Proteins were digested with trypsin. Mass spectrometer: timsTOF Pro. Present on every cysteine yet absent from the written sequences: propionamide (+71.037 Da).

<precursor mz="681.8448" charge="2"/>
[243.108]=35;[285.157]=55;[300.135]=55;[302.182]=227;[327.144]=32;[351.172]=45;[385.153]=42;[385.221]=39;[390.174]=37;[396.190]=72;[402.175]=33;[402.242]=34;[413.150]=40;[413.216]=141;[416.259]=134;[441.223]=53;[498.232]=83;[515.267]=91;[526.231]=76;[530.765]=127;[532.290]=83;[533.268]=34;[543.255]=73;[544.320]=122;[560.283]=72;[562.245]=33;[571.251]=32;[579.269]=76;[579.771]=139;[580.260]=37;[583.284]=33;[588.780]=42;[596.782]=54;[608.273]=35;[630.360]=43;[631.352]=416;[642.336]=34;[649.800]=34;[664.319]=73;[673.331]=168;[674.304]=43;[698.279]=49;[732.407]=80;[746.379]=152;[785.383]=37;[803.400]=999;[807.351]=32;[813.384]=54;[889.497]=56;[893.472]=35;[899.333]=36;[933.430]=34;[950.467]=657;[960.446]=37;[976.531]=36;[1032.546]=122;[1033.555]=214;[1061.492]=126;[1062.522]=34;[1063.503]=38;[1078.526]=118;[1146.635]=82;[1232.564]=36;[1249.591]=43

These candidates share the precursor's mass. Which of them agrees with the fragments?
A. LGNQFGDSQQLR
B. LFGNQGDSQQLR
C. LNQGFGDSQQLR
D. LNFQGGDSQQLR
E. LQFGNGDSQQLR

Answer: A
The number of matched b and y ions is 12 for A, 7 for B, 9 for C, 7 for D and 7 for E.

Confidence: 0.99
What each peak is:
243.108  internal NQ
285.157  b3
385.221  a4
390.174  internal NQF
396.190  b4-NH3
413.216  b4
416.259  y3
530.765  y9-H2O 2+
532.290  a5
543.255  b5-NH3
544.320  y4
560.283  b5
596.782  y10 2+
631.352  y5
673.331  prec-NH3 2+
746.379  y6
785.383  y7-H2O
803.400  y7
950.467  y8
1061.492  y9-NH3
1078.526  y9
1232.564  y11-NH3
1249.591  y11